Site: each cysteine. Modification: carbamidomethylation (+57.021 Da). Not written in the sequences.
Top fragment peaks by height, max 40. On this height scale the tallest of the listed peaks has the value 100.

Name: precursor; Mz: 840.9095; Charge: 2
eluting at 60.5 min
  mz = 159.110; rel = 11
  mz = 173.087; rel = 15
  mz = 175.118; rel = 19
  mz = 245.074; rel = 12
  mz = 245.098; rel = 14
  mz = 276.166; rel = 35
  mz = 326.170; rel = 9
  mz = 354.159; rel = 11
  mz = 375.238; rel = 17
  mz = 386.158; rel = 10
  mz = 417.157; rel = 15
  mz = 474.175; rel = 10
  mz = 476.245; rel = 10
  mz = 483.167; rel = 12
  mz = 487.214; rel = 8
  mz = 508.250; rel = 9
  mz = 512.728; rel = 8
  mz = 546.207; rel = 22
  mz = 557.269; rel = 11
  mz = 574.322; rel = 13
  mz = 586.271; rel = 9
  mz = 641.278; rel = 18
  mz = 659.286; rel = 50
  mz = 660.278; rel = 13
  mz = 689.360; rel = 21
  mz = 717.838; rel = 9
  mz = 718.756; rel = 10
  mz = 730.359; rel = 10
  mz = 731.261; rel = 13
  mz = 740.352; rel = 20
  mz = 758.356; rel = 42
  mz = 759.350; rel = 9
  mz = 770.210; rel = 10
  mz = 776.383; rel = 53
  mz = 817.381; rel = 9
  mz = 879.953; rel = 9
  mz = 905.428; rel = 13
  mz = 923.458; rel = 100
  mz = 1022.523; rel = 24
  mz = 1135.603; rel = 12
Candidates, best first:
  TADEELVFSDAQVTR	0.99
Molecular formula: C71H113N19O28
Monoisotopic mass: 1679.8002 Da
Intensity explained: 68%
Observed mass: 1679.804 Da
Fragment matches:
| m/z | ion |
|---|---|
| 175.12 | y1 |
| 276.17 | y2 |
| 375.24 | y3 |
| 417.16 | b4 |
| 546.21 | b5 |
| 574.32 | y5 |
| 641.28 | b6-H2O |
| 659.29 | b6 |
| 689.36 | y6 |
| 730.36 | a7 |
| 740.35 | b7-H2O |
| 758.36 | b7 |
| 759.35 | y7-NH3 |
| 776.38 | y7 |
| 905.43 | b8 |
| 923.46 | y8 |
| 1022.52 | y9 |
| 1135.60 | y10 |

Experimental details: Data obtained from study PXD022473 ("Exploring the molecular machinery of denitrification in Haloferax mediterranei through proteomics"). Derived from Haloferax mediterranei ATCC 33500. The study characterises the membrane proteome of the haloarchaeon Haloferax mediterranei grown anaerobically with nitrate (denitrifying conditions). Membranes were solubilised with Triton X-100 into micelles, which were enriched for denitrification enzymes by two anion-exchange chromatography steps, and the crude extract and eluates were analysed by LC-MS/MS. Sample conditions: strain: R-4 (ATCC 33500); material: membrane fraction (detergent micelles); genotype: wild type; treatment: anaerobic with 50 mM nitrate (denitrifying); time: 6 days anaerobic incubation; medium: 20% salt water with 0.5% yeast extract; extract: Triton X-100 solubilised membrane proteins; method: reversed-phase peptide LC, positive ESI QTOF, Auto MS/MS. The peptides come from proteins digested with trypsin. MS2 fragmentation method: CID.